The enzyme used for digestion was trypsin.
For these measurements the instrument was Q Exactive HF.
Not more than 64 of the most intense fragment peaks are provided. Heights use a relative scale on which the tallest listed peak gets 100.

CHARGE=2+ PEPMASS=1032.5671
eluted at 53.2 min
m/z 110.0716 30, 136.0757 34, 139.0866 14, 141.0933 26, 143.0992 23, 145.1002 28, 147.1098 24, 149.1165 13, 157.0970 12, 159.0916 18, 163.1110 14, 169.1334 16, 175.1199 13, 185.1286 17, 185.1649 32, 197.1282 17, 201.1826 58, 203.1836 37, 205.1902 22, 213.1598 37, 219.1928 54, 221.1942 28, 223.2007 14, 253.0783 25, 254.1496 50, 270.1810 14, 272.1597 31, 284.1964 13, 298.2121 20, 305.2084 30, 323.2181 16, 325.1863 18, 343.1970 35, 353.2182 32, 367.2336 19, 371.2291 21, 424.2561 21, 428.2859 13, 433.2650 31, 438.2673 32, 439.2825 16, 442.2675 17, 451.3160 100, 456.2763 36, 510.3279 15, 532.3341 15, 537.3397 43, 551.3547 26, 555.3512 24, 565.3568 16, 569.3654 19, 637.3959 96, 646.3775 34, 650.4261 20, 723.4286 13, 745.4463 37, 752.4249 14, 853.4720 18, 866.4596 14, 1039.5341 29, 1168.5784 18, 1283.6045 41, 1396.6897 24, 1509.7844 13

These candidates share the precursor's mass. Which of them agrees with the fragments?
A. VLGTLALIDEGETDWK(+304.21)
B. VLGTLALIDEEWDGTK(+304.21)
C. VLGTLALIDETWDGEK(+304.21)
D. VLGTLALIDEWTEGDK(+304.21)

A

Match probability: 90%
Alternative assignments: VLGTALLIDEGETDWK(+304.21) (confidence 5%)
Assignments (first sequence): 159.09 -> imm W; 185.16 -> a2; 213.16 -> b2; 254.15 -> int LGT-H2O; 270.18 -> b3; 272.16 -> int LGT; 298.21 -> int LAL; 343.20 -> int GTLA; 353.22 -> b4-H2O; 371.23 -> b4; 451.32 -> y1; 537.34 -> b6-H2O; 555.35 -> b6; 637.40 -> y2; 650.43 -> b7-H2O; 752.42 -> y3; 853.47 -> y4; 1039.53 -> y6; 1168.58 -> y7; 1283.60 -> y8; 1396.69 -> y9; 1509.78 -> y10